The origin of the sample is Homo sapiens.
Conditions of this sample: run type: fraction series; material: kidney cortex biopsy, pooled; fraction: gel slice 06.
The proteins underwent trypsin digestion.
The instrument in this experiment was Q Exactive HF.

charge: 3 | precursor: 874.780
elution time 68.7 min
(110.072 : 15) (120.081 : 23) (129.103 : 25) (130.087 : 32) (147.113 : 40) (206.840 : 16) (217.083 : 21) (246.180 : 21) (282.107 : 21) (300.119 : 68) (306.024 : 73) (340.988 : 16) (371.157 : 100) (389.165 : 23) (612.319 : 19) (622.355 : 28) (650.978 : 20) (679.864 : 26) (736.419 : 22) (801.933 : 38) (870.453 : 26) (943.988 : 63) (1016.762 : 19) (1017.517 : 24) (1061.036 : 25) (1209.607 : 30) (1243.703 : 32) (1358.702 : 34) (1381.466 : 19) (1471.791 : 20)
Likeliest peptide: DTTALSFFHMLN[Deamidated]GAALRGEIETVK [99%]
Modifications: deamidation on N12 | Formula: C116H184N30O37S | Theoretical neutral mass: 2621.3159 Da | Protein: Leucine-rich PPR motif-containing protein, mitochondrial (LRPPRC, P42704) | Protein positions: 783-806 | Taxon: Homo sapiens
Marked peaks: y1 = 147.11, y2 = 246.18, y12 = 1243.70, y12 2+ = 622.36, y13 = 1358.70, y13 2+ = 679.86, y14 = 1471.79, y14 2+ = 736.42, y15 2+ = 801.93, y16 2+ = 870.45, y17 2+ = 943.99, y18 2+ = 1017.52, y19 2+ = 1061.04, b2 = 217.08, b4 = 389.17, y1-H2O = 129.10, y1-NH3 = 130.09, b3-H2O = 300.12, b4-H2O = 371.16, H immonium = 110.07, F immonium = 120.08